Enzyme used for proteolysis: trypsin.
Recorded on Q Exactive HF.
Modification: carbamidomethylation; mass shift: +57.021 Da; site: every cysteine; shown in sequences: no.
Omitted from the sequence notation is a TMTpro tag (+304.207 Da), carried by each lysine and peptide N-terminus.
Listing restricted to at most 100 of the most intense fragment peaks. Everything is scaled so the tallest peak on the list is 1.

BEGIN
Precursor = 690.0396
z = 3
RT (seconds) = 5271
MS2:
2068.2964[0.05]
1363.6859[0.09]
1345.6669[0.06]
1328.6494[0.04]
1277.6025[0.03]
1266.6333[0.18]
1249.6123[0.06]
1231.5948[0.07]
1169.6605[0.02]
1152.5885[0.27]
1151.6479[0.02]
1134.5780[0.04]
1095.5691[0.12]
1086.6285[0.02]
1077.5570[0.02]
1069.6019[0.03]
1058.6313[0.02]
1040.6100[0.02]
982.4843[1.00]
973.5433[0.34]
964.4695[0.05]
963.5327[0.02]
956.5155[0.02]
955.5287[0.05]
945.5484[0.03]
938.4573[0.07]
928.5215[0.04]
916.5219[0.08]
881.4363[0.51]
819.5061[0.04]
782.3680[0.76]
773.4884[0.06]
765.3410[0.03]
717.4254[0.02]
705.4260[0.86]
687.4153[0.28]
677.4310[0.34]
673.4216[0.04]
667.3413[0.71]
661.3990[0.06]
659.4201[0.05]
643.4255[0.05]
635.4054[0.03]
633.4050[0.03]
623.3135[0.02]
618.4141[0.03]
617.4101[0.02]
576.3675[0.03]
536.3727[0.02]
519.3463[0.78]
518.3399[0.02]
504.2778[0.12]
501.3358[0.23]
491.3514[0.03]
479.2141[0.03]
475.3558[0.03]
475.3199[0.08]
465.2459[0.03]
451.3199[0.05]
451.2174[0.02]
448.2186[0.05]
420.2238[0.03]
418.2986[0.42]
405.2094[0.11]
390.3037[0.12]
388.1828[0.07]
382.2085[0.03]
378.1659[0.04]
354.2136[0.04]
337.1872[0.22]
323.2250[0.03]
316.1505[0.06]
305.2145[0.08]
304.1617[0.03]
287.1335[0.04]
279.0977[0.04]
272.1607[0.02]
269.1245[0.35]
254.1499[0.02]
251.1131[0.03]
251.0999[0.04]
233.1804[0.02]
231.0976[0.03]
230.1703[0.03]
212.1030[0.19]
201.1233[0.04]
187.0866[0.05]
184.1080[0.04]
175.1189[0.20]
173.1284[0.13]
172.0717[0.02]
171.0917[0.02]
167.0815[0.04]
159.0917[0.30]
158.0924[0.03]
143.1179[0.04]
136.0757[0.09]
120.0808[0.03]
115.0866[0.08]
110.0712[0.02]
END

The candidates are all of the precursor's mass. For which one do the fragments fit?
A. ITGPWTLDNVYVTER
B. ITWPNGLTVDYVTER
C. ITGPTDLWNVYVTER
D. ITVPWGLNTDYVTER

The answer is B. Matched b and y ions stand at 9 for A, 18 for B, 9 for C and 9 for D.

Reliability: very high
Peak labels: immonium Y at 136.0757, y1-17 at 158.0924, immonium W at 159.0917, int NG at 172.0717, int TV-28 at 173.1284, y1 at 175.1189, int PN-28 at 184.1080, int TV at 201.1233, int PN at 212.1030, int TE at 231.0976, int GLT-18 at 254.1499, int PNG at 269.1245, int GLT at 272.1607, int DY at 279.0977, y2-17 at 287.1335, y2 at 304.1617, cleaved tag at 305.2145, int TVD at 316.1505, int VDY at 378.1659, int PNGL at 382.2085, y3-17 at 388.1828, a1 at 390.3037, y3 at 405.2094, b1 at 418.2986, int TVDY at 479.2141, a2 at 491.3514, b2-18 at 501.3358, y4 at 504.2778, b2 at 519.3463, y5 at 667.3413, a3 at 677.4310, b3-18 at 687.4153, b3 at 705.4260, y6-17 at 765.3410, y6 at 782.3680, y7 at 881.4363, b5 at 916.5219, a6 at 945.5484, b6-18 at 955.5287, b6-17 at 956.5155, y8-18 at 964.4695, b6 at 973.5433, y8 at 982.4843, a7 at 1058.6313, b7-17 at 1069.6019, y9-18 at 1077.5570, b7 at 1086.6285, y9 at 1095.5691, y10-18 at 1134.5780, y10 at 1152.5885, b8-18 at 1169.6605, y11-17 at 1249.6123, y11 at 1266.6333, y12-18 at 1345.6669, y12 at 1363.6859